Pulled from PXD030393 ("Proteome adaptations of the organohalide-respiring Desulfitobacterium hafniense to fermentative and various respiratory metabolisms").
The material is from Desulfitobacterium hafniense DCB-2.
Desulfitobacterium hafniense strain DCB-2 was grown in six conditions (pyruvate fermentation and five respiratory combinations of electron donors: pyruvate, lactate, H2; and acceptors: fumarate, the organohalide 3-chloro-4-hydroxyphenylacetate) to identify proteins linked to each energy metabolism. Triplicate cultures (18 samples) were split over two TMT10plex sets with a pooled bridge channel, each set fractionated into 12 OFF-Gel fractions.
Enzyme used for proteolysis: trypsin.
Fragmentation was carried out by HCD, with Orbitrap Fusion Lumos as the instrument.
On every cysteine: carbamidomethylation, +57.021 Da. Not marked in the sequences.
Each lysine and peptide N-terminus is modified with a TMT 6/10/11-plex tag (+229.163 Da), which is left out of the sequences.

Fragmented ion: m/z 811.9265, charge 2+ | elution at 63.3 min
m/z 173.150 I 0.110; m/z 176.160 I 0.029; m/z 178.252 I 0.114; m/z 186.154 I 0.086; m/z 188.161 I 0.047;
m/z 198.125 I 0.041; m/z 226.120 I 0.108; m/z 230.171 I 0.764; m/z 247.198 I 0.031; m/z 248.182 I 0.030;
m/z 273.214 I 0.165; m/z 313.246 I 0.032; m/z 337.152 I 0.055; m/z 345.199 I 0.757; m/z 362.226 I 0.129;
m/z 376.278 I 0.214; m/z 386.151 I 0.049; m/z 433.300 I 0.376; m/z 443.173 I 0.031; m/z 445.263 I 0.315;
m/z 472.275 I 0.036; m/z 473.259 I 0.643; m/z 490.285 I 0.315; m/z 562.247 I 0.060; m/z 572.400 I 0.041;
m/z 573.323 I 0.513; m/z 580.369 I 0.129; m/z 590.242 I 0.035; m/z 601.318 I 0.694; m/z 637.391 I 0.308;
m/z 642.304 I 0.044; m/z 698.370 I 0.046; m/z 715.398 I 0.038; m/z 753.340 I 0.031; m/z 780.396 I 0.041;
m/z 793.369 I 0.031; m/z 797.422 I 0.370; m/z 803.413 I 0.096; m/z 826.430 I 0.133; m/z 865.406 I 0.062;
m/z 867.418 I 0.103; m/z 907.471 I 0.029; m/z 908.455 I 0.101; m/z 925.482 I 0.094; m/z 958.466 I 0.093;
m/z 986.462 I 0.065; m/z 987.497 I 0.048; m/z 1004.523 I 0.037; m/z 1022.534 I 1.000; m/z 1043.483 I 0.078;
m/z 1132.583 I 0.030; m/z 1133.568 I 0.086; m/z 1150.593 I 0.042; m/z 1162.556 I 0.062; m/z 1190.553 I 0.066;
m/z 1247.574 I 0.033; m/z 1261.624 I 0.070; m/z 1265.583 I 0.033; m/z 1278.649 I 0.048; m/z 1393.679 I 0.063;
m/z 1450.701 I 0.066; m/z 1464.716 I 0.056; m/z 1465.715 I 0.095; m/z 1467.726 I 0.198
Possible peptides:
#1 DQQPQCGFGK - 99%
Precursor mass error: +5.9 ppm | Bonds covered: 9 of 9 | Protein: Carbon monoxide dehydrogenase (Dhaf_3792, B8FRP8) | Observed mass: 1621.838 Da
Matched peaks: int(QP-28) 198.125, int(QP) 226.120, whole tag 230.171, b1 345.199, y1 376.278, int(PQC) 386.151, y2 433.300, int(PQCG) 443.173, a2 445.263, b2 473.259, a3 573.323, y3 580.369, int(PQCGF) 590.242, b3 601.318, y4 637.391, b4 698.370, y5-17 780.396, y5 797.422, p-17^2+ 803.413, b5 826.430, y6-17 908.455, y6 925.482, a6 958.466, b6 986.462, y7 1022.534, b7 1043.483, y8-17 1133.568, y8 1150.593, a8 1162.556, b8 1190.553, b9 1247.574, y9-17 1261.624, y9 1278.649